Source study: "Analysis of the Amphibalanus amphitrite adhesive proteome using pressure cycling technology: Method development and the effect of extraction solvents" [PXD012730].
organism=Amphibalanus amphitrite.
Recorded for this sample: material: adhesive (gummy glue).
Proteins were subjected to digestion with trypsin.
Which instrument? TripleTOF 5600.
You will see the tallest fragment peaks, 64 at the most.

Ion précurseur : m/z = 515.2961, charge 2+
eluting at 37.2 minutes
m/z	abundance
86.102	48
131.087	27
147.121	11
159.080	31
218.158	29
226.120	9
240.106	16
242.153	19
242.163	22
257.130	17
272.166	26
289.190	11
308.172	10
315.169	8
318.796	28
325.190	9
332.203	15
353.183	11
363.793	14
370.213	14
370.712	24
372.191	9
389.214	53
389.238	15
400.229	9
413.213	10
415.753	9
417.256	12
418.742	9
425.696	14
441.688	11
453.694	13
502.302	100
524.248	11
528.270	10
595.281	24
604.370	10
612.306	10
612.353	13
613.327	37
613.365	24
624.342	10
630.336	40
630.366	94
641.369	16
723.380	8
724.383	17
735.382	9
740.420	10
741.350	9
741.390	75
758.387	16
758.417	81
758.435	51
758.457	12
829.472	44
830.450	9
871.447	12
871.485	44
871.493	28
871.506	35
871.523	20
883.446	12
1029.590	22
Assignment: SALQQLGNAK (prob. 0.99)
Error: +15.7 ppm | Cleavages seen: 8 of 9 | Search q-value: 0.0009 | Source protein: Serine protease inhibitor 4 (A0A1U9XB35) | Protein positions: 103-112 | Species: Amphibalanus amphitrite | Precursor neutral mass: 1028.578 Da | Stretches of unproven order: S1-A2
Matched peaks: 131.087 = a2; 159.080 = b2; 218.158 = y2; 242.153 = LQ internal; 257.130 = QQ internal; 272.166 = b3; 315.169 = y3-NH3; 332.203 = y3; 370.213 = LQQ internal; 372.191 = y4-NH3; 389.214 = y4; 400.229 = b4; 413.213 = QLGN internal; 502.302 = y5; 528.270 = b5; 613.327 = y6-NH3; 613.365 = a6; 624.342 = b6-NH3; 630.366 = y6; 641.369 = b6; 741.390 = y7-NH3; 758.417 = y7; 871.506 = y8; 883.446 = b9; 1029.590 = parent